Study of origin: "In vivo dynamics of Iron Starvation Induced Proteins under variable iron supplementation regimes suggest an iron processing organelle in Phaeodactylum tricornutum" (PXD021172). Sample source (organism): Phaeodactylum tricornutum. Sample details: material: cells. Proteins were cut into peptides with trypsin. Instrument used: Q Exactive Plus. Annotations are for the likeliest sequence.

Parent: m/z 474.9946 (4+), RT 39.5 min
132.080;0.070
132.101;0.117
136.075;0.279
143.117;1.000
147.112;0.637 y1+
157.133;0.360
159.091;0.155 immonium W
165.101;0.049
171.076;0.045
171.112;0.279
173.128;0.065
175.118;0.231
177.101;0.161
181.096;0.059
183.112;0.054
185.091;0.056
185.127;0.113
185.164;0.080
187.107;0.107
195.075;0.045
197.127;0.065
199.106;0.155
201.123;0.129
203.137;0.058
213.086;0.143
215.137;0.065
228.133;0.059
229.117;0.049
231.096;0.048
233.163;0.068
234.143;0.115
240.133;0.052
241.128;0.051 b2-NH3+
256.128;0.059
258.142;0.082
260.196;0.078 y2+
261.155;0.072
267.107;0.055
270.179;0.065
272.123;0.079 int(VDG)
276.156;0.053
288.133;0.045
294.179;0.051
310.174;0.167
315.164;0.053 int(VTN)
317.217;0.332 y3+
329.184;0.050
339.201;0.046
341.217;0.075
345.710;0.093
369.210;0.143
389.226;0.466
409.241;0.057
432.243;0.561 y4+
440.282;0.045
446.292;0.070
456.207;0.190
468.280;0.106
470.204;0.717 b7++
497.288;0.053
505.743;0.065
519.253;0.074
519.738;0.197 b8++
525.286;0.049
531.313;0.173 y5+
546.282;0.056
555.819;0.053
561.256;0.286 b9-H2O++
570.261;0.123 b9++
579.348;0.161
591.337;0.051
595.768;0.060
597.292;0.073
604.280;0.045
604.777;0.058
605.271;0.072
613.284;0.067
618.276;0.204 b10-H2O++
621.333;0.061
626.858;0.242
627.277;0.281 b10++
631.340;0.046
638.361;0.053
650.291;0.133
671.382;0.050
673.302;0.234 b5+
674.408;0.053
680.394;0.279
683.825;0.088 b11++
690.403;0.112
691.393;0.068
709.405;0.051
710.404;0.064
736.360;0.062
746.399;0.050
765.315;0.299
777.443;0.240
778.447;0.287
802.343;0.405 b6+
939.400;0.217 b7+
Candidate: TRWNDEHVTNLVDGIK (firm)
Calculated monoisotopic mass: 1895.9490 Da
Intensity explained: 34%
Bonds covered: 11 of 15
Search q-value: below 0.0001
Organism: Phaeodactylum tricornutum
Order taken from the database: T1-D5